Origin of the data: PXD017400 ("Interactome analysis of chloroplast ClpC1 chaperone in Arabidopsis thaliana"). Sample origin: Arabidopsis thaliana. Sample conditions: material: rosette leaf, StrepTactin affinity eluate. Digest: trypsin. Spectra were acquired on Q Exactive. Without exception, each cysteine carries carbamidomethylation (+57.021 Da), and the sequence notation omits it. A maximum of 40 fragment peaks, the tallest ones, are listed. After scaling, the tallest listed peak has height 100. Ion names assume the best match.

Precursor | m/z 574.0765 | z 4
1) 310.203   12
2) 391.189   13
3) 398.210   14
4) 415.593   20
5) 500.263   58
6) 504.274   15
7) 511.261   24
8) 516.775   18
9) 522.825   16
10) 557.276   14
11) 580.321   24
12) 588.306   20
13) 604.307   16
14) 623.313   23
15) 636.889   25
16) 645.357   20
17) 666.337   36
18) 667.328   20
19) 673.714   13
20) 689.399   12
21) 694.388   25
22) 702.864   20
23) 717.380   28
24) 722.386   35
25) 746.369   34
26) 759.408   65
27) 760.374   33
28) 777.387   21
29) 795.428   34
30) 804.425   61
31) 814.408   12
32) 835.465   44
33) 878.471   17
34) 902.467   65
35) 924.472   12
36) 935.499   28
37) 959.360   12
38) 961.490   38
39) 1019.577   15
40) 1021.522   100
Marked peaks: y3 +DEK = 391.19, y4 +L = 504.27, y5 +Y = 667.33, y6 +K = 795.43, y6++ = 398.21, y7 +E = 924.47, y8 +P = 1021.52, y8++ = 511.26, b5 = 623.31, b6 +V = 722.39, b7 +I = 835.47, b11++ = 636.89, a6 = 694.39, int. PEKYLD = 746.37
Suggested sequence: DLKEHVIKPVIPEKYLDEK - 0.99
Modifications: none | Elemental formula: C106H173N25O31 | Explained intensity: 38% | Bond coverage: 9 of 18 | Measured neutral mass: 2292.277 Da | Residues the ladder does not order: D1-H5, K8-I11, D17-K19